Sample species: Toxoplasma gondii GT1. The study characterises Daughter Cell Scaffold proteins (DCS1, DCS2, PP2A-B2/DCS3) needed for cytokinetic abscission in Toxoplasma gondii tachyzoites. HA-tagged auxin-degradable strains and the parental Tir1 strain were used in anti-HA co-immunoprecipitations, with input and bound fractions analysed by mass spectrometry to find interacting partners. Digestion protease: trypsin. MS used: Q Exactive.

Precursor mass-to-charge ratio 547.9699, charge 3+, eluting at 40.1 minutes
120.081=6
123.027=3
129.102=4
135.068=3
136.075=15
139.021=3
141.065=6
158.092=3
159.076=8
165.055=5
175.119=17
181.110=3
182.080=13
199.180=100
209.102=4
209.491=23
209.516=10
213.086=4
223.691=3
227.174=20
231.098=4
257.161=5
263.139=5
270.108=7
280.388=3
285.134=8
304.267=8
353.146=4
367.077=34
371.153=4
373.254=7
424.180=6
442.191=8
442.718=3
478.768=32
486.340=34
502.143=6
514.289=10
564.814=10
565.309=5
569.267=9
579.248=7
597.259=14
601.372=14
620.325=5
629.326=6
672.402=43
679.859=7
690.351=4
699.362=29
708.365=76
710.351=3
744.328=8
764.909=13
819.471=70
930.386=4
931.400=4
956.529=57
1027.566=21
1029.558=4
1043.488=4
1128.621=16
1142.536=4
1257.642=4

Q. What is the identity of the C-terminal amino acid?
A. Arginine (R)

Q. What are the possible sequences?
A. LIGTETAHFADLVVR [99%]

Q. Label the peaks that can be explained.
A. {"175.119": "y1", "373.254": "y3", "486.340": "y4", "601.372": "y5", "672.402": "y6", "819.471": "y7", "956.529": "y8", "478.768": "y8 2+", "1027.566": "y9", "1128.621": "y10", "564.814": "y10 2+", "1257.642": "y11", "629.326": "y11 2+", "679.859": "y12 2+", "708.365": "y13 2+", "764.909": "y14 2+", "227.174": "b2", "514.289": "b5", "158.092": "y1-NH3", "257.161": "y2-NH3", "620.325": "y11-H2O 2+", "699.362": "y13-H2O 2+", "199.180": "a2", "141.065": "internal GT-H2O", "159.076": "internal GT", "181.110": "internal AH-CO", "209.102": "internal AH", "213.086": "internal TE-H2O", "231.098": "internal TE", "285.134": "internal HF", "120.081": "immonium F"}

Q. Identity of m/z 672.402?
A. Ion: y6. m/z: 672.402. Corresponds to the last 6 residues (ADLVVR), charge 1+.